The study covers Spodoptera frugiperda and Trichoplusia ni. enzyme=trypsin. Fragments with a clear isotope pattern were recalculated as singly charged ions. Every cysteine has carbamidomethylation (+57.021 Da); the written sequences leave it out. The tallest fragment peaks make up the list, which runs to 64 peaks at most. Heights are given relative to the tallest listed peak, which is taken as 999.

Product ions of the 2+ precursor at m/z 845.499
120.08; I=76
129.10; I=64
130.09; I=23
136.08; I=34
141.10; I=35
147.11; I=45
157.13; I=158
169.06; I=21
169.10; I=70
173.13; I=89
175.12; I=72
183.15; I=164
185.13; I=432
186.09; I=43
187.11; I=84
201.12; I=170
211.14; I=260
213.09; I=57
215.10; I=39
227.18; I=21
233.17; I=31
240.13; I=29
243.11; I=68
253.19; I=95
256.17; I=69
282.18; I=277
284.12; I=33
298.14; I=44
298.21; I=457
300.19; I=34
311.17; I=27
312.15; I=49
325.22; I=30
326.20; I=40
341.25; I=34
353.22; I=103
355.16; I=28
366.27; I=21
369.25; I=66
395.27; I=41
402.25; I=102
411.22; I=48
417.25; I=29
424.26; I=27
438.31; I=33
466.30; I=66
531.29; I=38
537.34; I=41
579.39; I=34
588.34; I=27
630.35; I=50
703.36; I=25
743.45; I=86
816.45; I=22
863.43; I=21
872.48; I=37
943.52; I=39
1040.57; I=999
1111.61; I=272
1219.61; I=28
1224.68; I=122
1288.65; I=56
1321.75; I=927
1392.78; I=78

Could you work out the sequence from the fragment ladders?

The precursor at m/z 845.499 with charge 2+ has a neutral mass of 1688.983 Da.

We read the y series from the C-terminus, starting from water plus a proton (19.018):
y1 175.12: +156.10 = R
y(n) 402.25: +227.13 = tentatively A + R, or L/I + N, or Q + V, order unknown
y(n) 531.29: +129.04 = E
y(n) 630.35: +99.06 = V
y(n) 743.45: +113.10 = L/I
y(n) 872.48: +129.03 = E
y(n) 943.52: +71.04 = A
y(n) 1040.57: +97.05 = P
y(n) 1111.61: +71.04 = A
y(n) 1321.75: +210.14 = tentatively L/I + P, order unknown
y(n) 1392.78: +71.03 = A
Final y -> MH+: 297.21 = an open gap

b-ion series, N-terminus onward, starting at 1.007 (a proton):
b2 185.13: +184.12 = tentatively A + L/I, order unknown
b3 298.21: +113.08 = L/I
b4 369.25: +71.04 = A
b5 466.30: +97.05 = P
b6 579.39: +113.09 = L/I

Sequence with mass gaps: [gap 184.12]LAPLAPAELVE[gap 227.13]R. L stands for leucine or isoleucine, which have the same mass.

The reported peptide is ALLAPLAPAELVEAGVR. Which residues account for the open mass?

184.12 Da is AL, whose residues add up to 184.121.
227.13 Da is AGV, whose residues add up to 227.127.
The peptide's calculated mass is 1688.983 Da.

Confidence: almost certain, 99%
Peak assignments:
y10: 1040.57
y13: 1321.75
b3: 298.21
b2: 185.13
int LAP: 282.18
y11: 1111.61
int PL: 211.14
int PL-CO: 183.15
a2: 157.13
int APLA: 353.22
y4: 402.25
y7: 743.45
y14: 1392.78
y1: 175.12
int AP: 169.10
b4: 369.25
b5: 466.30
y6: 630.35
int PAEL: 411.22
int PAE: 298.14
int LLAP: 395.27
y9: 943.52
y5: 531.29
y8: 872.48
int AP-CO: 141.10
b6: 579.39
a4: 341.25
a5: 438.31
int APA: 240.13
int LL: 227.18